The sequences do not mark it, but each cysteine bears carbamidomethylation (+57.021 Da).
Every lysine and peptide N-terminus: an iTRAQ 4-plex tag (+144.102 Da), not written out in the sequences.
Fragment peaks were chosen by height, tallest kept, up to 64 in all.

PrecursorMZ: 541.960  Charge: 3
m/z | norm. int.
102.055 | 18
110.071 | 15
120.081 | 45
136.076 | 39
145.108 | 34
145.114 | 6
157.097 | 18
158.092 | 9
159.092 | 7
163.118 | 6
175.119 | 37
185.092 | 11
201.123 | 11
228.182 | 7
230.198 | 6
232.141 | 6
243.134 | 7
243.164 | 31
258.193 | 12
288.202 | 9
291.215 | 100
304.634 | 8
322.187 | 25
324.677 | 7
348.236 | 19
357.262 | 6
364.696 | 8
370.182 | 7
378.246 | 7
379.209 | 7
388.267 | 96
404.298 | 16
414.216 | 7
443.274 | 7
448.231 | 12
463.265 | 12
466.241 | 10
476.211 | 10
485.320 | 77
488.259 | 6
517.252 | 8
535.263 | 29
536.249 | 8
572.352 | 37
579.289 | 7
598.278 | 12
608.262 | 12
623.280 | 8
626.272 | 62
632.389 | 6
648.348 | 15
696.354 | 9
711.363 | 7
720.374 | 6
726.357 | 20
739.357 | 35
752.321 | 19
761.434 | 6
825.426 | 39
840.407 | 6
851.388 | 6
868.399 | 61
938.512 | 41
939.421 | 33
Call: SFSCLEALSPPK, 0.99
Molecular formula: C67[13C]6H118N16[15N]2O21S
Calculated mass: 1622.8582 Da
Share of listed intensity explained: 56%
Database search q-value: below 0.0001
Protein: Protein SPATA31F3 (Spata31f3, Q80YD3)
Position in protein: 136-147
Order not fixed by the main ion series: A7-L8
Marked peaks:
102.06	imm(E)
120.08	imm(F)
145.11	whole tag
157.10	int. SP-CO
185.09	int. SP
201.12	int. LS
232.14	b1
243.13	int. LE
243.16	y3^2+
291.22	y1
379.21	b2
388.27	y2
448.23	b3-H2O
466.24	b3
485.32	y3
572.35	y4
598.28	a4
608.26	b4-H2O
626.27	b4
711.36	a5
739.36	b5
840.41	a6
868.40	b6

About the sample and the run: This sample is of Mus musculus origin. The sample: material: sperm; itraq mix: Cmtm4 knockout and wild type. Proteolysis was carried out with trypsin. Note that the instrument was Q Exactive.